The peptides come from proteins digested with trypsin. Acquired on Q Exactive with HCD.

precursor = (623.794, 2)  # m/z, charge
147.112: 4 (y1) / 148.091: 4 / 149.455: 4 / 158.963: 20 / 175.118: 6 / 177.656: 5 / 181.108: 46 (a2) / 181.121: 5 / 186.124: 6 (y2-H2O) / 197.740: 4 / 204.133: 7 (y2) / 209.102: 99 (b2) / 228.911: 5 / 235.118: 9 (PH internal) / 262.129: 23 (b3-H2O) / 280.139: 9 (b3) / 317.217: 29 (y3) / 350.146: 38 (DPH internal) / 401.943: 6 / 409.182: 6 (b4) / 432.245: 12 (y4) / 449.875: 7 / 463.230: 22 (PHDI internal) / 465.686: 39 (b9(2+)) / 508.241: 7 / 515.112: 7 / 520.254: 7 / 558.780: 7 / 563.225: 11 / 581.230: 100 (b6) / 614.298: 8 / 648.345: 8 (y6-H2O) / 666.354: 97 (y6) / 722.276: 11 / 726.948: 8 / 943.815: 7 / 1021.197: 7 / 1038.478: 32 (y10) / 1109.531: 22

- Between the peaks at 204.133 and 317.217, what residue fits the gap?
  Taking the difference yields 113.084, in agreement with leucine or isoleucine (L/I), residue mass 113.084.

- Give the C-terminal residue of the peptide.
  Lysine, written K.

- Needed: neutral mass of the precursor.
  M = (m/z − 1.00728) × 2 = 1245.573 Da.

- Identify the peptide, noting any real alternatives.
  HAAEGDPHDIGK, confident

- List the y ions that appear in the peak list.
  y1, y2, y3, y4, y6 and y10.

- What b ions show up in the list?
  b2, b3, b4, b6 and b9.

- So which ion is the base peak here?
  Assignment for m/z 581.230: b6, i.e. the first 6 residues (HAAEGD), charge 1+.

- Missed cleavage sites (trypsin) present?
  Zero missed sites.